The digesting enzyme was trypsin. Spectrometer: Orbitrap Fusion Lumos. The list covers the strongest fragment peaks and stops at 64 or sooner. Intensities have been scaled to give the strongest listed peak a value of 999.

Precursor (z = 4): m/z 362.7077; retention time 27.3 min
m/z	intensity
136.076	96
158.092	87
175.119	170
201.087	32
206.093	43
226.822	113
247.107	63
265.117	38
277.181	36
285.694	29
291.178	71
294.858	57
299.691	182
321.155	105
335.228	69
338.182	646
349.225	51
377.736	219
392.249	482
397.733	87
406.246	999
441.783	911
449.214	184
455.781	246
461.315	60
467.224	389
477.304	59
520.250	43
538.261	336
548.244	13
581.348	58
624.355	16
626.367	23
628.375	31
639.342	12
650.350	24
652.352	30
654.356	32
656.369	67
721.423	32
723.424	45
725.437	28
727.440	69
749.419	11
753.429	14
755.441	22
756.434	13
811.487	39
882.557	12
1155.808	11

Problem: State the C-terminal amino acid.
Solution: Arginine, R.

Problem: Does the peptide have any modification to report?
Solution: Yes. What should be reported: a TMTpro tag on the N-terminus.

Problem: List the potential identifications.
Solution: {"[TMTpro]-RHVGGVAEYR": 0.99}

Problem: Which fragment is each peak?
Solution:
136.076  imm(Y)
158.092  y1-NH3
175.119  y1
201.087  AE internal
291.178  b2-NH3++
299.691  b2++
321.155  y2-NH3
338.182  y2
349.225  b3++
377.736  b4++
397.733  b5-NH3++
406.246  b5++
449.214  y3-H2O
455.781  b6++
461.315  b1
467.224  y3
520.250  y4-H2O
538.261  y4
581.348  b2-NH3
811.487  b5

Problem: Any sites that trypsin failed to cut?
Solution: The enzyme failed to cut after R1, giving a count of 1.

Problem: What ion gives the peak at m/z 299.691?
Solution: For m/z 299.691, the assignment is b2++: the first 2 residues (RH), charge 2+.

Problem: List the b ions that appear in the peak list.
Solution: b1, b2, b3, b4, b5 and b6.